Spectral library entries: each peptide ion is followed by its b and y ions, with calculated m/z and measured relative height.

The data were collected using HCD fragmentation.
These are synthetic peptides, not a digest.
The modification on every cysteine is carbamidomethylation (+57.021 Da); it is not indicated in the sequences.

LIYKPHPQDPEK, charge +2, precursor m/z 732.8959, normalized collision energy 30
947.458;100 y8
373.208;78 y3
713.346;75 y6
1092.584;51 b9
619.812;43 y10 2+
1238.616;35 y10
227.175;17 b2
390.239;11 b3
147.113;8 y1

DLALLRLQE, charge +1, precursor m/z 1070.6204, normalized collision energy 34
955.594;100 y8
300.155;69 b3
413.239;45 b4
682.425;27 b6
923.567;18 b8
526.324;14 b5
229.118;14 b2
545.304;8 y4
795.509;7 b7
658.388;5 y5
842.509;5 y7
771.472;4 y6
389.203;4 y3
276.119;4 y2
148.060;1 y1

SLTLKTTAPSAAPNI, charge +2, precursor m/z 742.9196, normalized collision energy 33
343.198;100 y3
246.145;19 y2
1142.642;15 b12
816.483;11 b8
414.235;8 y4
669.357;8 y7
302.171;7 b3
1071.604;5 b11
644.398;5 b6
201.123;4 b2
415.255;3 b4
745.445;3 b7
543.350;2 b5
1000.567;2 b10
1070.584;1 y11
500.787;1 b10 2+
740.394;1 y8
536.306;1 b11 2+
457.271;1 b9 2+
132.102;1 y1
913.535;1 b9
571.824;1 b12 2+
1284.716;1 y13
699.404;1 y14 2+

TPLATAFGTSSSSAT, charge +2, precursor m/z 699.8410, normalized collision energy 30
120.066;100 y1
383.229;90 b4
312.192;82 b3
191.103;80 y2
555.314;67 b6
484.277;67 b5
860.451;60 b9
702.382;56 b7
759.404;47 b8
199.108;40 b2

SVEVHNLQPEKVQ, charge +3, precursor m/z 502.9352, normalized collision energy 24
600.335;100 y5
660.849;67 y11 2+
187.108;39 b2
503.282;36 y4
300.671;29 y5 2+
779.405;14 b7
147.076;10 y1
596.328;9 y10 2+
907.463;7 b8
390.206;7 b7 2+
546.793;7 y9 2+
374.240;5 y3
246.145;5 y2
666.321;4 b6
316.150;4 b3
710.383;3 y12 2+
502.762;3 b9 2+
680.865;3 b12 2+
728.394;3 y6
955.521;2 y8
333.664;2 b6 2+
552.278;1 b5
841.478;1 y7
364.701;1 y6 2+
415.219;1 b4